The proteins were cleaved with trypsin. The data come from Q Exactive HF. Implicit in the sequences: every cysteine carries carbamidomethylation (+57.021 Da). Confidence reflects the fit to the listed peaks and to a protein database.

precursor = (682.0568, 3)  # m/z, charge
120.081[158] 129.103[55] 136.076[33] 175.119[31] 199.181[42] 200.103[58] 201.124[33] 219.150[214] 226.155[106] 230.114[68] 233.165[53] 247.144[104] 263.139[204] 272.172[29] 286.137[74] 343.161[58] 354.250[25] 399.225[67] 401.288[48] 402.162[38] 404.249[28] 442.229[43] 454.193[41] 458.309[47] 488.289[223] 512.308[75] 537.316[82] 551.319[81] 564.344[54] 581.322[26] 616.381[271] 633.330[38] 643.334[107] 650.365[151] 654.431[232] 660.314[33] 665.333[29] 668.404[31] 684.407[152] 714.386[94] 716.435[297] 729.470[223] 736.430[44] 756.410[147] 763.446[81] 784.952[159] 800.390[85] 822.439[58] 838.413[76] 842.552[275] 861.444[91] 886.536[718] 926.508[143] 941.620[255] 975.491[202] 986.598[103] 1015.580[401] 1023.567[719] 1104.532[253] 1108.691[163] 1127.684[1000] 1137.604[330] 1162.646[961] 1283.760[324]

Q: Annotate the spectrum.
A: 263.14 y2+ +PF; 488.29 y4+ +PK; 616.38 y5+ +K; 729.47 y6+ +L; 842.55 y7+ +L; 941.62 y8+ +V; 1127.68 y10+ +GE; 564.34 y10++; 1283.76 y12+ +GV; 784.95 y15++ +GDL; 247.14 b2+ +FV; 800.39 b8-H2O+; 219.15 a2+; 343.16 int(GDLG); 354.25 int(KPK); 399.23 int(GEVL); 402.16 int(TQGD); 120.08 imm(F)

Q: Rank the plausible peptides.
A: FVTQGDLGVGEVLLKPKPF
Assignment confidence: 99%

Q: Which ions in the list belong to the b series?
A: b2.

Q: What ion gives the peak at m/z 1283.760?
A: m/z 1283.760 is identified as y12+, representing the last 12 residues (GVGEVLLKPKPF), charge 1+.

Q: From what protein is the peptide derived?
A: DNA sliding clamp PCNA (BN1205_004340, B9PPR0, Toxoplasma gondii), residues 171 to 189.